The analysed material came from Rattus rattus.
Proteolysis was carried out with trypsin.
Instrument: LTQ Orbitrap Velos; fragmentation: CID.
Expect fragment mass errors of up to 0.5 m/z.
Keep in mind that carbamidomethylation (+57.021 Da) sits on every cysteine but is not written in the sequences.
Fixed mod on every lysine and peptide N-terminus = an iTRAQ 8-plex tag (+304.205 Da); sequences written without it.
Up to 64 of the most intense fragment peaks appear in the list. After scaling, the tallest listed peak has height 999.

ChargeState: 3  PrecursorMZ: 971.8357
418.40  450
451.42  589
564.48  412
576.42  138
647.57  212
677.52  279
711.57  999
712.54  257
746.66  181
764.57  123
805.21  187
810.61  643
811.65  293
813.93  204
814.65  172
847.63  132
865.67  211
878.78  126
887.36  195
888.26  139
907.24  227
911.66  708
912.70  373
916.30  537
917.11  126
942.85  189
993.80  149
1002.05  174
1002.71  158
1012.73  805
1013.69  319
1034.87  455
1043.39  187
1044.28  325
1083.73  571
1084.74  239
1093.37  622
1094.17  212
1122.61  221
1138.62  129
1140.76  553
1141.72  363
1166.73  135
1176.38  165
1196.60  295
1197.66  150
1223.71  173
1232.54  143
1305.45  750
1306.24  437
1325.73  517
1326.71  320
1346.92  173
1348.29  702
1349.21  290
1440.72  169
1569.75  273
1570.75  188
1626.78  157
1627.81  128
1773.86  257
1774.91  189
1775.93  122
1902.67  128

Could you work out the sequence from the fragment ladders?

The precursor at m/z 971.8357 with charge 3+ has a neutral mass of 2912.485 Da.

y ions read from the C-terminal end; the starting point is water plus a proton (19.018):
y1 451.42: +432.40 = K(+304.21)
y2 564.48: +113.06 = L/I
y3 711.57: +147.09 = a mass that would fit F, or M(+15.99)
y4 810.61: +99.04 = V
y5 911.66: +101.05 = T
y6 1012.73: +101.07 = T
y7 1083.73: +71.00 = A
y8 1140.76: +57.03 = G
Subtract the last y ion from the whole peptide (MH+): 1772.73 = a gap (residues unknown)

In the b series, reading runs from the N-terminus and begins at a proton (1.007):
b1 418.40: +417.39 = L/I with the terminal +304.21
b3 576.42: +158.02 = a gap consistent with A + S, or G + T
b4 677.52: +101.10 = T
b5 764.57: +87.05 = S
b6 865.67: +101.10 = T
b ion 1325.73: +460.06 = a gap (residues unknown)
b ion 1440.72: +114.99 = D
b ion 1569.75: +129.03 = E
b ion 1626.78: +57.03 = G
b ion 1773.86: +147.08 = F

What the steps support is L[158.02]TST[460.06]DEGFGATTV[147.09]LK; they leave the rest open. L stands for leucine or isoleucine, which have the same mass.

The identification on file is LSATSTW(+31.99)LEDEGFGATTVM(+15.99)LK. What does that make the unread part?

SA weighs 158.069, for the gap of 158.02.
W(+31.99)LE weighs 460.196, for the gap of 460.06.
M(+15.99) weighs 147.035, for the gap of 147.09.
Total: 2912.494 Da calculated, 2912.485 Da from the precursor.

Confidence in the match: high, 85%
Peak annotations:
m/z 451.42: y(1)
m/z 564.48: y(2)
m/z 711.57: y(3)
m/z 810.61: y(4)
m/z 911.66: y(5)
m/z 1012.73: y(6)
m/z 1083.73: y(7)
m/z 1140.76: y(8)
m/z 418.40: b(1)
m/z 576.42: b(3)
m/z 677.52: b(4)
m/z 764.57: b(5)
m/z 865.67: b(6)
m/z 1325.73: b(9)
m/z 1440.72: b(10)
m/z 1569.75: b(11)
m/z 1626.78: b(12)
m/z 813.93: b(12)²⁺
m/z 1773.86: b(13)
m/z 887.36: b(13)²⁺
m/z 1002.05: b(16)²⁺
m/z 1232.54: b(20)²⁺
m/z 847.63: b(6)-H2O
m/z 805.21: b(12)-H2O²⁺
m/z 878.78: b(13)-H2O²⁺
m/z 1093.37: b(18)-H2O²⁺
m/z 1166.73: b(19)-H2O²⁺
m/z 907.24: b(14)-H2O²⁺ or y(14)-H2O²⁺
m/z 916.30: y(14)²⁺ or b(14)²⁺
m/z 712.54: y(3) M+1
m/z 811.65: y(4) M+1
m/z 912.70: y(5) M+1
m/z 1013.69: y(6) M+1
m/z 1084.74: y(7) M+1
m/z 1141.72: y(8) M+1
m/z 1326.71: b(9) M+1
m/z 1570.75: b(11) M+1
m/z 1627.81: b(12) M+1
m/z 1774.91: b(13) M+1